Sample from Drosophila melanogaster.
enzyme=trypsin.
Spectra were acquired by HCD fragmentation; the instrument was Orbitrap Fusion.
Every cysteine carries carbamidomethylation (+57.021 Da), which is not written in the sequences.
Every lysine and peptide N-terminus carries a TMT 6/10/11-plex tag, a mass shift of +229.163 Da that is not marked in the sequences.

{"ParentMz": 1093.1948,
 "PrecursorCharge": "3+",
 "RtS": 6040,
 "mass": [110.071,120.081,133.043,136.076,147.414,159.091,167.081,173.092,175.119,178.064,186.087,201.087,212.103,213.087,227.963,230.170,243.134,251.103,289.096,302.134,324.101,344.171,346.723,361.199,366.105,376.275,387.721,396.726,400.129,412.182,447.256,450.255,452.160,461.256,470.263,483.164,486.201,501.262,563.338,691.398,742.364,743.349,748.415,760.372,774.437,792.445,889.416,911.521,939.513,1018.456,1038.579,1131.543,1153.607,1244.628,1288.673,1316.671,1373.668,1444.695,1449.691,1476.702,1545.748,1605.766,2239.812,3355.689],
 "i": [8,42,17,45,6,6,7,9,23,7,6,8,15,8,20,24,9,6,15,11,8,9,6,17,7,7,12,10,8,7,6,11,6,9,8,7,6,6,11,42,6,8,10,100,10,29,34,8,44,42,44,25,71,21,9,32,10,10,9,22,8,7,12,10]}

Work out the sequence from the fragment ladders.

Precursor: m/z 1093.1948; charge: 3+; neutral mass: 3276.563 Da.

Reading from the C-terminal end, the y series starts at water plus a proton (19.018):
y1 175.119: +156.101 = R
y2 361.199: +186.080 = W
y? 760.372: +399.173 = a gap, not read here
y? 889.416: +129.044 = E
y? 1018.456: +129.040 = E
y? 1131.543: +113.087 = L/I
y? 1244.628: +113.085 = L/I
y? 1373.668: +129.040 = E
y? 1444.695: +71.027 = A
y? 1545.748: +101.053 = T
Intact peptide (MH+) less the final y ion: 1731.82 = a gap, not read here

The b ions, taken from the N-terminus, build up from a proton (1.007):
b2 450.255: +449.248 = a gap that may be G + Y, after taking off the terminal +229.16 (this step gives no order)
b3 563.338: +113.083 = L/I
b4 691.398: +128.060 = Q
b5 792.445: +101.047 = T
b6 939.513: +147.068 = F
b7 1038.579: +99.066 = V
b8 1153.607: +115.028 = D
b9 1316.671: +163.064 = Y
b10 1476.702: +160.031 = C(+57.02)

b 1476.702 plus y 1545.748 differs from the neutral mass plus two protons by 256.13 = tentatively Q + Q

Result: <gap 449.248>LQTFVDYC<gap 256.13>TAELLEE<gap 399.173>WR, incomplete where a mass is shown. Leu and Ile weigh the same, so both are written L.

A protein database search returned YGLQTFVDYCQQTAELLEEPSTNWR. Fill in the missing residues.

449.248 Da is [TMT6plex]-YG, whose residues add up to 449.248.
256.13 Da is QQ, whose residues add up to 256.117.
399.173 Da is PSTN, whose residues add up to 399.175.
The whole peptide comes to 3276.560 Da, against 3276.563 measured.

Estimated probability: 99%
Peaks accounted for: [(120.081, "F immonium"), (133.043, "C(cam) immonium"), (136.076, "Y immonium"), (159.091, "W immonium"), (173.092, "internal-TA"), (175.119, "y1+"), (201.087, "internal-AE"), (230.170, "cleaved tag"), (243.134, "internal-EL"), (289.096, "internal-CQ"), (302.134, "internal-TAE"), (324.101, "internal-YC"), (344.171, "y2-NH3+"), (361.199, "y2+"), (450.255, "b2+"), (452.160, "internal-YCQ"), (563.338, "b3+"), (691.398, "b4+"), (742.364, "y6-H2O+"), (743.349, "y6-NH3+"), (760.372, "y6+"), (774.437, "b5-H2O+"), (792.445, "b5+"), (889.416, "y7+"), (911.521, "a6+"), (939.513, "b6+"), (1018.456, "y8+"), (1038.579, "b7+"), (1131.543, "y9+"), (1153.607, "b8+"), (1244.628, "y10+"), (1288.673, "a9+"), (1316.671, "b9+"), (1373.668, "y11+"), (1444.695, "y12+"), (1476.702, "b10+"), (1545.748, "y13+")]